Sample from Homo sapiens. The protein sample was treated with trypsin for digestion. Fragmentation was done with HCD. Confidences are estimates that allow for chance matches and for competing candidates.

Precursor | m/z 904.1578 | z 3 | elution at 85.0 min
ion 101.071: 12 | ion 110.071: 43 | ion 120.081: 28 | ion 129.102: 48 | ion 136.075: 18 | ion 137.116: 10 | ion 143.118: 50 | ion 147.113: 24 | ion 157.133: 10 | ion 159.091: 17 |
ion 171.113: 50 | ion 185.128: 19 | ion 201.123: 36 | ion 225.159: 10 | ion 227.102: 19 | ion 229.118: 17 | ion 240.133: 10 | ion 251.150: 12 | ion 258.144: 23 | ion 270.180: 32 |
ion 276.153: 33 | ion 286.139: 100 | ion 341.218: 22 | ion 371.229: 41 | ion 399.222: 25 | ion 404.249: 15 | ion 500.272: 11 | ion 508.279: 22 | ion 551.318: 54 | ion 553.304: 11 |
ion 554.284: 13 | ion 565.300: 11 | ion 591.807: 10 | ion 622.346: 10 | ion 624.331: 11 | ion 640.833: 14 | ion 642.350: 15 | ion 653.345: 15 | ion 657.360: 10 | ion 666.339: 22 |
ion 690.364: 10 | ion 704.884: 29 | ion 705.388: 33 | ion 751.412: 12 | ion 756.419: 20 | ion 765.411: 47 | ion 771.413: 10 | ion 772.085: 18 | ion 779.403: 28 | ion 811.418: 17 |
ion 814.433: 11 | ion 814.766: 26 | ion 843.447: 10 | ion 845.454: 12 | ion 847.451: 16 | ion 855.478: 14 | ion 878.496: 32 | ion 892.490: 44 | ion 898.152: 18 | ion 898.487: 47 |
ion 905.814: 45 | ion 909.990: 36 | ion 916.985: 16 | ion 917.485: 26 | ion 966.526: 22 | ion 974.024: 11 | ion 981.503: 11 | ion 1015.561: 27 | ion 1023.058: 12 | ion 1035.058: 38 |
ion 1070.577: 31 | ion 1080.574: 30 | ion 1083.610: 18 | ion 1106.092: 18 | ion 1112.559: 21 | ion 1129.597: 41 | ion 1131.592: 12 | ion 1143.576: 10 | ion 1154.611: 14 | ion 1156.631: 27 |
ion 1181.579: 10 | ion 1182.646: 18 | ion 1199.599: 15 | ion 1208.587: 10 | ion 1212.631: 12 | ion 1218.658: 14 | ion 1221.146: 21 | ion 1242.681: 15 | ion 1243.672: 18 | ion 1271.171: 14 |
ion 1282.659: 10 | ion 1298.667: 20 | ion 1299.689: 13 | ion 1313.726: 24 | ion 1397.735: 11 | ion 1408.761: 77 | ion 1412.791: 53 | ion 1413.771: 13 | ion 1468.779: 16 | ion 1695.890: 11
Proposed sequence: GLVETAAHLGYSVVAINHIVDFKEK [high]
Mods: none | Elemental formula: C124H196N32O36 | Calculated monoisotopic mass: 2709.4490 Da | Error: +0.9 ppm | Protein match: Ribonuclease P protein subunit p30 (RPP30, P78346) | Protein positions: 20-44 | Taxon: Homo sapiens | Precursor neutral mass: 2709.452 Da | Order not fixed by the main ion series: G1-L2, G10-Y11
Fragment ions: y1 = 147.113; y2 = 276.153; y3 = 404.249; y4 = 551.318; y5 = 666.339; y6 = 765.411; y7 = 878.496; y8 = 1015.561; y8 2+ = 508.279; y9 = 1129.597; y9 2+ = 565.300; y10 = 1242.681; y11 = 1313.726; y11 2+ = 657.360; y12 = 1412.791; y13 2+ = 756.419; y16 2+ = 909.990; y17 2+ = 966.526; y18 2+ = 1035.058; y19 2+ = 1070.577; y20 2+ = 1106.092; y21 2+ = 1156.631; y22 2+ = 1221.146; y22 3+ = 814.433; y23 3+ = 847.451; b2 = 171.113; b3 = 270.180; b4 = 399.222; b5 = 500.272; b7 = 642.350; b8 = 779.403; b9 = 892.490; b11 = 1112.559; b12 = 1199.599; b13 = 1298.667; b14 = 1397.735; b15 = 1468.779; b17 = 1695.890; b18 2+ = 916.985; b20 2+ = 1023.058; b21 2+ = 1080.574; b24 2+ = 1282.659; y1-H2O = 129.102; y2-H2O = 258.144; y22-NH3 2+ = 1212.631; b6-H2O = 553.304; b7-H2O = 624.331; b12-H2O = 1181.579; b13-H2O 2+ = 640.833; b14-H2O 2+ = 690.364; a2 = 143.118; a4 = 371.229; a8 = 751.412; precursor-H2O 3+ = 898.152; precursor-NH3 3+ = 898.487; int(AI-CO) = 157.133; int(AI) = 185.128; int(VE-CO) = 201.123; int(VE) = 229.118; int(HL) = 251.150; imm H = 110.071; imm F = 120.081; imm Y = 136.075; y22 3+ isotope = 814.766; b18 2+ isotope = 917.485